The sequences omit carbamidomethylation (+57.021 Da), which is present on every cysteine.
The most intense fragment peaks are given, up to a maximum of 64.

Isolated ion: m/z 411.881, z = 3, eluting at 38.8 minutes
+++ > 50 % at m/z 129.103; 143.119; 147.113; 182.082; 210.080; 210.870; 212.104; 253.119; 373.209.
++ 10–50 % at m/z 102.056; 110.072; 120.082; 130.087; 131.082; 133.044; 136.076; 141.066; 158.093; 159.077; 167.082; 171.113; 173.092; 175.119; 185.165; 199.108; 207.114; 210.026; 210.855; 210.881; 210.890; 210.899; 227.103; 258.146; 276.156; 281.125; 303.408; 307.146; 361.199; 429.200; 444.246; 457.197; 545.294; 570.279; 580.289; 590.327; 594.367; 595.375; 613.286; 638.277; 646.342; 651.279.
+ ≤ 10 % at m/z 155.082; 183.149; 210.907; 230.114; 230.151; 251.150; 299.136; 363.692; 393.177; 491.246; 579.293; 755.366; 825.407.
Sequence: EAHHLTTAPEK
Match confidence: 0.99
Alternatives: none in contention
Modified residues: none
Calculated monoisotopic mass: 1232.6149 Da
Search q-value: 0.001
Protein match: Cytochrome b5-related protein (Cyt-b5-r, P19967)
Position in protein: 79-89
Observed mass: 1232.621 Da
Order not fixed by the main ion series: E1-L5
Interpreted peaks:
y1 147.113
y2 276.156
y3 373.209
y4 444.246
y5 545.294
y6 646.342
y1-18 129.103
y1-17 130.087
y2-18 258.146
b4-18 457.197
b5-18 570.279
a1 102.056
a2 173.092
imm(H) 110.072

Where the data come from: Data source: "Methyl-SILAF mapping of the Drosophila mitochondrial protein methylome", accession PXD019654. Species sampled: Drosophila melanogaster. The proteins were cleaved with trypsin. Fragment ions were generated by HCD.